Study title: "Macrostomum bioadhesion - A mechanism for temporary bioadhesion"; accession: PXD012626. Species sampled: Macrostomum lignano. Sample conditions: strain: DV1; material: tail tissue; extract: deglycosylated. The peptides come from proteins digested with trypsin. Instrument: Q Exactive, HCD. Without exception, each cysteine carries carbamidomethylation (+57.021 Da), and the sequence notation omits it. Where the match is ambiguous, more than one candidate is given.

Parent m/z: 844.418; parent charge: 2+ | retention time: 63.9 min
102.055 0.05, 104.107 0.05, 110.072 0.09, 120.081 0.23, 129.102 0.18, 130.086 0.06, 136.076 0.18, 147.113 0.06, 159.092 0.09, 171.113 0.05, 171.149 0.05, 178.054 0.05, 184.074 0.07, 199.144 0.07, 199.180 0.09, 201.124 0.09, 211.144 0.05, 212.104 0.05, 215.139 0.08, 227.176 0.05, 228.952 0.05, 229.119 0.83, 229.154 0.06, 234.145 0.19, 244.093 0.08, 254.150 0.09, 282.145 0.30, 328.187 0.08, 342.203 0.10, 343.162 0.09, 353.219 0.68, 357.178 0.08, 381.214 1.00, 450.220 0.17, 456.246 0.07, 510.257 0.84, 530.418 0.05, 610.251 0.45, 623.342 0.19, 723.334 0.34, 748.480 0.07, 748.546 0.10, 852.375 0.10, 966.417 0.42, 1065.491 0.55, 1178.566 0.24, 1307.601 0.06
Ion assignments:
y(1) 147.11
y(2) 234.15
y(4) 450.22
y(5) 610.25
y(6) 723.33
y(7) 852.38
y(8) 966.42
y(9) 1065.49
y(10) 1178.57
y(11) 1307.60
b(3) 282.15
b(4) 381.21
b(5) 510.26
b(6) 623.34
y(1)-H2O 129.10
y(1)-NH3 130.09
a(3) 254.15
a(4) 353.22
int AV 171.11
int VV-CO 171.15
int VV 199.14
int VE-CO 201.12
int VE 229.12
int NE 244.09
int VVE 328.19
int VEI 342.20
int VNE 343.16
int NEI 357.18
int EIVN 456.25
imm E 102.06
Assignment: [-17.0265]-QAVVEIVNEICSESK
Confidence in the match: confident
Modified residues: cyclisation to pyroglutamate on the N-terminus
Molecular formula: C71H118N18O27S
Theoretical neutral mass: 1686.8135 Da
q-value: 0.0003
Neutral mass: 1686.821 Da
Order taken from the database: Q1-V3, S12-E13